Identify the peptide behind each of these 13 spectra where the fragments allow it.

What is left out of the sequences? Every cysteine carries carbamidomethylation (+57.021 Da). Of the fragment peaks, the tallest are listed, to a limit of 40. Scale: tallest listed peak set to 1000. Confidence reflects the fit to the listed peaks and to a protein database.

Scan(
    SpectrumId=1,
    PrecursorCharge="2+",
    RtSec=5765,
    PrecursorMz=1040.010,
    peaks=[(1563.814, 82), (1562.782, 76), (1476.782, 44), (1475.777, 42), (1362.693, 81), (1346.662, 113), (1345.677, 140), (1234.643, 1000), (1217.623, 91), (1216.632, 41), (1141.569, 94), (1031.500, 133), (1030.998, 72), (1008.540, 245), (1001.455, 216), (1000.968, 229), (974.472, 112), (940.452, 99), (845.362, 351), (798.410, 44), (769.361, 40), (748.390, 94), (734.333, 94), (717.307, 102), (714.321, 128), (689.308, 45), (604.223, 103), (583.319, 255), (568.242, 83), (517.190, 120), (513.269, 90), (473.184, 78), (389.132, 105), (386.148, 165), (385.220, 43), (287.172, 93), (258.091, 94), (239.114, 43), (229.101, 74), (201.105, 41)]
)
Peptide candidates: {"MPCQSLQPEPINTPTHTK": "high, 99%"}
Assigned peaks: [(201.105, "a2"), (229.101, "b2"), (239.114, "TH internal"), (258.091, "PC internal"), (385.220, "y3"), (386.148, "PCQ internal"), (389.132, "b3"), (473.184, "PCQS internal"), (517.190, "b4"), (583.319, "y5"), (604.223, "b5"), (689.308, "a6"), (714.321, "PCQSLQ internal"), (717.307, "b6"), (798.410, "y7"), (845.362, "b7"), (974.472, "y17(2+)"), (1008.540, "y9"), (1030.998, "precursor-H2O(2+)"), (1031.500, "precursor-NH3(2+)"), (1216.632, "y11-H2O"), (1217.623, "y11-NH3"), (1234.643, "y11"), (1345.677, "y12-NH3"), (1362.693, "y12"), (1475.777, "y13"), (1476.782, "y13 M+1")]

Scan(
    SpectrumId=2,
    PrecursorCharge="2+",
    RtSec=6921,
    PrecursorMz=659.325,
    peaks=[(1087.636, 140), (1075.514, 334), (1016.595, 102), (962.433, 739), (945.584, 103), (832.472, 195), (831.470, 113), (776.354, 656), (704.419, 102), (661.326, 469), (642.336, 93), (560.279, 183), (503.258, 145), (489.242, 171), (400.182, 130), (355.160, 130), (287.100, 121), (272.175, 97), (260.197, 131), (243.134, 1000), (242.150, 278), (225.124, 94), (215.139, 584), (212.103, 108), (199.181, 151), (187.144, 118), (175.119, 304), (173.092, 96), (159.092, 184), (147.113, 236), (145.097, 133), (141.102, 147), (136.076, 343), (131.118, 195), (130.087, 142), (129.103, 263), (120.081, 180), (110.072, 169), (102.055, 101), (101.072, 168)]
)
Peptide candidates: {"LQ(deam)LWDTAGQER": "low, 40%", "LQ(deam)IWDTAGQER": "low, 40%", "IQ(deam)LWDTAGQER": "very low, 10%", "IQ(deam)IWDTAGQER": "very low, 10%"}
Assigned peaks for the first candidate: [(101.072, "Imm-Q"), (102.055, "Imm-E"), (145.097, "TA-CO internal"), (159.092, "Imm-W"), (173.092, "TA internal"), (175.119, "y1"), (215.139, "a2"), (225.124, "b2-H2O"), (243.134, "b2"), (489.242, "y4"), (560.279, "y5"), (661.326, "y6"), (776.354, "y7"), (962.433, "y8"), (1075.514, "y9")]

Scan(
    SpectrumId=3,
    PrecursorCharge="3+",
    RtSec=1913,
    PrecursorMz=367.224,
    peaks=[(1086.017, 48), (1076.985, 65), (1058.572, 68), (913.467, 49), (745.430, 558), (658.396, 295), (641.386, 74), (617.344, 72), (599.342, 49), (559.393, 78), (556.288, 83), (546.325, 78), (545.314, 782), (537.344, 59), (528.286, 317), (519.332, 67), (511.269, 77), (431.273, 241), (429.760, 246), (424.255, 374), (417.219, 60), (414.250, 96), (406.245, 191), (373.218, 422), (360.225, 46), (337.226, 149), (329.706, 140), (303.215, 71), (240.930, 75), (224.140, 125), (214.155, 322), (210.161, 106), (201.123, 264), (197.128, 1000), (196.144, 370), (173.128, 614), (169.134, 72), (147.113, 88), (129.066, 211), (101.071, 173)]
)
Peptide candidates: {"QILSLNQRK": "high, 99%"}
Assigned peaks: [(101.071, "a1"), (147.113, "y1"), (173.128, "LS-CO internal"), (201.123, "LS internal"), (214.155, "a2"), (224.140, "b2-H2O"), (303.215, "y2"), (329.706, "y5(2+)"), (337.226, "b3-H2O"), (373.218, "y6(2+)"), (414.250, "y3-NH3"), (424.255, "b4-H2O"), (429.760, "y7(2+)"), (431.273, "y3"), (528.286, "y4-NH3"), (537.344, "b5-H2O"), (545.314, "y4"), (658.396, "y5"), (745.430, "y6")]

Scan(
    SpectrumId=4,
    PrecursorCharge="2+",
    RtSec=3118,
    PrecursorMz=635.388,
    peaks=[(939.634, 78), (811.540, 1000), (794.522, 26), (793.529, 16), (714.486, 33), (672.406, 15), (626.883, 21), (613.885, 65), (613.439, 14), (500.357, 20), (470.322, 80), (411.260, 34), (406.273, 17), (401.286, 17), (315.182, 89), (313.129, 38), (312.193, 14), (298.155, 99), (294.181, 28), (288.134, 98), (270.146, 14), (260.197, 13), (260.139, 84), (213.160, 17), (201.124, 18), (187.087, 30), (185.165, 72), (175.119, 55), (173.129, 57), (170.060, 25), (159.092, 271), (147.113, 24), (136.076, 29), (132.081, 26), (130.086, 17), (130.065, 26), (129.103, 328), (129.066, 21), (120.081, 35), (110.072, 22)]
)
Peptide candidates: {"(carb)-TWKPTLVILR": "high, 99%"}
Assigned peaks: [(159.092, "Imm-W"), (175.119, "y1"), (185.165, "LV-CO internal"), (213.160, "LV internal"), (294.181, "PTL-H2O internal"), (312.193, "PTL internal"), (313.129, "b2-H2O"), (315.182, "WK internal"), (401.286, "y3"), (406.273, "y7(2+)"), (411.260, "PTLV internal"), (470.322, "y8(2+)"), (500.357, "y4"), (613.439, "y5"), (714.486, "y6"), (793.529, "y7-H2O"), (811.540, "y7"), (939.634, "y8")]

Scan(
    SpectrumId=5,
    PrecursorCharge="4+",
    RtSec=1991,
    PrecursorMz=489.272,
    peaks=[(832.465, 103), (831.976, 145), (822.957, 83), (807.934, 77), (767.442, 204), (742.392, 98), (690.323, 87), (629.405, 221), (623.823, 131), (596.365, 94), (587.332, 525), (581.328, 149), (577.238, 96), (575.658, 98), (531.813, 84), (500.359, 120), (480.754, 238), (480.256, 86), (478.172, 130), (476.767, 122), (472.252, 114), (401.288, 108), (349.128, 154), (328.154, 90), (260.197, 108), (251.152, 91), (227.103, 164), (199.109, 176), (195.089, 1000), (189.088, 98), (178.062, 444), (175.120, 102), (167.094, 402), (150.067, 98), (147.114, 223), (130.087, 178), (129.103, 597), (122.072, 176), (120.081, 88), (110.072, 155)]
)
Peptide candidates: {"GHPETLEKFDKFKHLK": "fairly high, 90%"}
Assigned peaks: [(110.072, "Imm-H"), (120.081, "Imm-F"), (129.103, "y1-H2O"), (130.087, "y1-NH3"), (147.114, "y1"), (167.094, "a2"), (195.089, "b2"), (199.109, "PE-CO internal"), (227.103, "PE internal"), (251.152, "HL internal"), (260.197, "y2"), (328.154, "PET internal"), (531.813, "y8(2+)"), (587.332, "y14(3+)"), (767.442, "y12(2+)"), (822.957, "y13-H2O(2+)"), (831.976, "y13(2+)")]

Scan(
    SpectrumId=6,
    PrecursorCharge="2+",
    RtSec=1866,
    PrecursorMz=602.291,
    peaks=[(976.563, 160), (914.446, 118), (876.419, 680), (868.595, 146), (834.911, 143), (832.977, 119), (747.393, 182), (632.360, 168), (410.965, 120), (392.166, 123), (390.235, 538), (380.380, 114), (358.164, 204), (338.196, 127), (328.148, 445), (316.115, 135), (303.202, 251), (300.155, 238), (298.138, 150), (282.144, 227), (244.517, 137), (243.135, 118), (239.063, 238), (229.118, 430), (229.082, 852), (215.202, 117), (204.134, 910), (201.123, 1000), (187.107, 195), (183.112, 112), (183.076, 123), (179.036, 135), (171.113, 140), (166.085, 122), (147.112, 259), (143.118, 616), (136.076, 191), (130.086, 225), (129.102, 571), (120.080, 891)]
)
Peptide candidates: {"(ac)-DAVEDLESVGK": "high, 99%"}
Assigned peaks: [(129.102, "y1-H2O"), (130.086, "y1-NH3"), (143.118, "AV-CO internal"), (147.112, "y1"), (171.113, "AV internal"), (187.107, "y2-NH3"), (201.123, "VE-CO internal"), (204.134, "y2"), (229.082, "b2"), (229.118, "VE internal"), (243.135, "LE internal"), (300.155, "a3"), (303.202, "y3"), (328.148, "b3"), (390.235, "y4"), (632.360, "y6"), (747.393, "y7"), (876.419, "y8")]

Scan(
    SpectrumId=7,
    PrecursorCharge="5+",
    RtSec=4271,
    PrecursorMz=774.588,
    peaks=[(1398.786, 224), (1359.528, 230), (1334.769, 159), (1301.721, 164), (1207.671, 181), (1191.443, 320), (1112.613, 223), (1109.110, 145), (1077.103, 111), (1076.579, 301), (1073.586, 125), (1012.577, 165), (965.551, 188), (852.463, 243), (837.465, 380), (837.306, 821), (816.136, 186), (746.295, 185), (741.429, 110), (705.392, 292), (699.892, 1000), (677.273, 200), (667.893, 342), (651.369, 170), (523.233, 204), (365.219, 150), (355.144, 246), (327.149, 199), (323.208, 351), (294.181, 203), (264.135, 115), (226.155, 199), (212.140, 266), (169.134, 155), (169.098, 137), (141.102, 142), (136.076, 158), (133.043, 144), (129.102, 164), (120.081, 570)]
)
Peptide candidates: {"KCCVECPPCPAPPVAGPSVFLFPPKPKDTLM(ox)ISR": "fairly high, 90%"}
Assigned peaks: [(120.081, "Imm-F"), (133.043, "Imm-C(cam)"), (141.102, "PA-CO internal"), (169.098, "PA internal"), (226.155, "PK internal"), (294.181, "PPV internal"), (323.208, "PPK internal"), (355.144, "CPP internal"), (365.219, "APPV internal"), (523.233, "PPCPA internal"), (651.369, "y11(2+)"), (667.893, "y12-CH4SO(2+)"), (677.273, "b5"), (699.892, "y12(2+)"), (837.306, "b6"), (837.465, "y23(3+)"), (1012.577, "y9-CH4SO"), (1073.586, "y19(2+)"), (1076.579, "y9"), (1077.103, "y20-CH4SO(2+)"), (1109.110, "y20(2+)"), (1191.443, "b9"), (1301.721, "y11"), (1359.528, "b11"), (1398.786, "y12")]

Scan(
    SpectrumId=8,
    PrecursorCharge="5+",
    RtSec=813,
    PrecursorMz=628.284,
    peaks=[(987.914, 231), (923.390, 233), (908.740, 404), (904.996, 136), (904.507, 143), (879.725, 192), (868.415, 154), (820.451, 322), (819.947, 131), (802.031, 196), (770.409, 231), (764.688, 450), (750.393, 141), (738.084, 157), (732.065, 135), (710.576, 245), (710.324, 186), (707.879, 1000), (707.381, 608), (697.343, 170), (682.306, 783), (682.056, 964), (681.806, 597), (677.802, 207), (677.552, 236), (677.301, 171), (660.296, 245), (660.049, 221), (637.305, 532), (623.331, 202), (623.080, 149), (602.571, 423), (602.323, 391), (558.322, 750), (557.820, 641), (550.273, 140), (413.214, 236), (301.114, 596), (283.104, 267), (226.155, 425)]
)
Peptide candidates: {"N(deam)GQISSEEPKQEEEREQGSDEISHHEK": "medium, 80%", "NGQ(deam)ISSEEPKQEEEREQGSDEISHHEK": "very low, 10%"}
Assigned peaks for the first candidate: [(283.104, "b3-H2O"), (301.114, "b3"), (413.214, "y3"), (550.273, "y4"), (637.305, "y5"), (750.393, "y6"), (764.688, "y19(3+)"), (879.725, "y22(3+)"), (908.740, "y23(3+)")]

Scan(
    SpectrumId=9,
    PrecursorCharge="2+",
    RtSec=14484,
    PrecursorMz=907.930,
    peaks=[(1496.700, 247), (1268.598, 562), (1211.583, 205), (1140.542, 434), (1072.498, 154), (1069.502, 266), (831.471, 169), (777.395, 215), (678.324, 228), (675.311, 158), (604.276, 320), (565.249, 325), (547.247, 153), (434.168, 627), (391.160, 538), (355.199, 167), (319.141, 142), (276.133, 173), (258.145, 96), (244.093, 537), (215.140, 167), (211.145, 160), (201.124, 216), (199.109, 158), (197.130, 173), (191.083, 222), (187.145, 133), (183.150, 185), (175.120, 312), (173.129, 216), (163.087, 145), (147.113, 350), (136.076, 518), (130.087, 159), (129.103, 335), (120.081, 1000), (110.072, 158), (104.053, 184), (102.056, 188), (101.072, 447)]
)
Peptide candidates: {"(carb)-FQDLGAAYEVLSDSEK": "high, 99%"}
Assigned peaks: [(101.072, "Imm-Q"), (102.056, "Imm-E"), (120.081, "Imm-F"), (129.103, "y1-H2O"), (130.087, "y1-NH3"), (136.076, "Imm-Y"), (147.113, "y1"), (163.087, "a1"), (173.129, "LS-CO internal"), (191.083, "b1"), (201.124, "LS internal"), (244.093, "QD internal"), (258.145, "y2-H2O"), (319.141, "b2"), (434.168, "b3"), (547.247, "b4"), (565.249, "y5"), (604.276, "b5"), (675.311, "b6"), (678.324, "y6"), (777.395, "y7"), (1069.502, "y9"), (1140.542, "y10"), (1211.583, "y11"), (1268.598, "y12"), (1496.700, "y14")]

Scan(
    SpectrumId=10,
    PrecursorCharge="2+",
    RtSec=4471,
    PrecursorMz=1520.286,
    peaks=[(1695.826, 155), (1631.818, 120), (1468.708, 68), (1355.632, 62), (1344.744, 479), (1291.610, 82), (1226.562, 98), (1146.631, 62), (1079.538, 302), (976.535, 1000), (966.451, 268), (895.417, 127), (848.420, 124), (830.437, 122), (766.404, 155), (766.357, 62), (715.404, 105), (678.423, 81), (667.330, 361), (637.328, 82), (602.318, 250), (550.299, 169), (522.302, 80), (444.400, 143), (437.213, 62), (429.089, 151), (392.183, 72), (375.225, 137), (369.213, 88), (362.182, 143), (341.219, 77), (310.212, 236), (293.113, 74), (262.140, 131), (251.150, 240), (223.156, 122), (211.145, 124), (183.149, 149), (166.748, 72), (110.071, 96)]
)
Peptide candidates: {"HLEGLSEEAIM(ox)ELNLPTGIPIVYELDK": "high, 99%"}
Assigned peaks: [(110.071, "Imm-H"), (183.149, "LP-CO internal"), (211.145, "LP internal"), (223.156, "a2"), (251.150, "b2"), (262.140, "y2"), (293.113, "YE internal"), (310.212, "PIV internal"), (341.219, "LNL internal"), (362.182, "b3-H2O"), (369.213, "LPTG internal"), (375.225, "y3"), (392.183, "VYE internal"), (437.213, "b4"), (522.302, "a5"), (550.299, "b5"), (602.318, "PIVYE internal"), (637.328, "b6"), (667.330, "y5"), (715.404, "PIVYEL internal"), (766.404, "y6"), (848.420, "b15(2+)"), (895.417, "b8"), (966.451, "b9"), (976.535, "y8"), (1079.538, "b10"), (1146.631, "y10"), (1226.562, "b11"), (1291.610, "b12-CH4SO"), (1344.744, "y12"), (1355.632, "b12"), (1468.708, "b13"), (1631.818, "b15-CH4SO"), (1695.826, "b15")]

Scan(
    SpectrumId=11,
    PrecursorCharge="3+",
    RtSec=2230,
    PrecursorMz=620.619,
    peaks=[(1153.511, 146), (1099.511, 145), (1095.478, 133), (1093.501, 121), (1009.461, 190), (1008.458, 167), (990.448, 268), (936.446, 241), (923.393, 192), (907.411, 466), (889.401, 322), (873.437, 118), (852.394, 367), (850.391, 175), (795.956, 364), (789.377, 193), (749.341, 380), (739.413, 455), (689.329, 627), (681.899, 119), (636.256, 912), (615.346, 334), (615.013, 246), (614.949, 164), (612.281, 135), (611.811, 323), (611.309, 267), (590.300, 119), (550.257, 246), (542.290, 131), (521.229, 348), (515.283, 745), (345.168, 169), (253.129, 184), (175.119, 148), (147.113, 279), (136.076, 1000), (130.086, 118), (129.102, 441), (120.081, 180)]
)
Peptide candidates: {"(carb)-KGTDIMYTGTLDCWR": "high, 99%"}
Assigned peaks: [(136.076, "Imm-Y"), (175.119, "y1"), (345.168, "b6(2+)"), (521.229, "y3"), (614.949, "precursor-NH3(3+)"), (636.256, "y4"), (689.329, "b6"), (749.341, "y5"), (850.391, "y6"), (852.394, "b7"), (889.401, "y7-H2O"), (907.411, "y7"), (990.448, "y8-H2O"), (1008.458, "y8"), (1009.461, "y8 M+1"), (1093.501, "b10-H2O"), (1153.511, "y9-H2O")]

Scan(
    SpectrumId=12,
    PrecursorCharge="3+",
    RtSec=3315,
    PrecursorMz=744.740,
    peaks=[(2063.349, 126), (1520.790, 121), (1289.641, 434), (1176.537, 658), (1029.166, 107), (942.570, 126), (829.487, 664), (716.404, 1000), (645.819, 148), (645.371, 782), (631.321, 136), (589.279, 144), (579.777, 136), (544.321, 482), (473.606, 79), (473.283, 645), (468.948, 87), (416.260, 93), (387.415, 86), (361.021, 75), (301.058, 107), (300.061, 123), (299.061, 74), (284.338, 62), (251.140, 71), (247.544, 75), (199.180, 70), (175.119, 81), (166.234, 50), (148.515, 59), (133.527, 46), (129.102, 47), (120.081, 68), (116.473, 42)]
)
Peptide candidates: {"KLDEQQEFSAIILATAGLQR picked at isotope +1": "fairly high, 90%"}
Assigned peaks: [(120.081, "Imm-F"), (175.119, "y1"), (416.260, "y3"), (473.283, "y4"), (544.321, "y5"), (579.777, "b10-H2O(2+)"), (645.371, "y6"), (716.404, "y7"), (829.487, "y8"), (942.570, "y9"), (1176.537, "b10"), (1289.641, "b11")]

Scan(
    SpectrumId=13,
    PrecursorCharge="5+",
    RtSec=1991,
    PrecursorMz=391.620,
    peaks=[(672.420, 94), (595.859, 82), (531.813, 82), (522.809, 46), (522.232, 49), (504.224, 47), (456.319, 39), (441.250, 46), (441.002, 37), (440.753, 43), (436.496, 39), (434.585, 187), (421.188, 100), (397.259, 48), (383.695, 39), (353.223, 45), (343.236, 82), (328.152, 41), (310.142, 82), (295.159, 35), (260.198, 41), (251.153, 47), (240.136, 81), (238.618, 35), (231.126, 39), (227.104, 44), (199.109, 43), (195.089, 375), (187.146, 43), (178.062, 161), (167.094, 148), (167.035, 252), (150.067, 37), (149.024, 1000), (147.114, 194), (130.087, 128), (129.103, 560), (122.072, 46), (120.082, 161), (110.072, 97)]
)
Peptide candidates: {"GHPETLEKFDKFKHLK": "high, 99%"}
Assigned peaks: [(110.072, "Imm-H"), (120.082, "Imm-F"), (129.103, "y1-H2O"), (130.087, "y1-NH3"), (147.114, "y1"), (167.094, "a2"), (195.089, "b2"), (260.198, "y2"), (310.142, "PET-H2O internal"), (328.152, "PET internal"), (397.259, "y3"), (421.188, "b4"), (504.224, "b5-H2O"), (522.232, "b5"), (522.809, "y8-H2O(2+)"), (531.813, "y8(2+)"), (595.859, "y9(2+)"), (672.420, "y5")]

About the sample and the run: Source organism: Homo sapiens. Proteins were cut into peptides with trypsin. Fragmentation by HCD.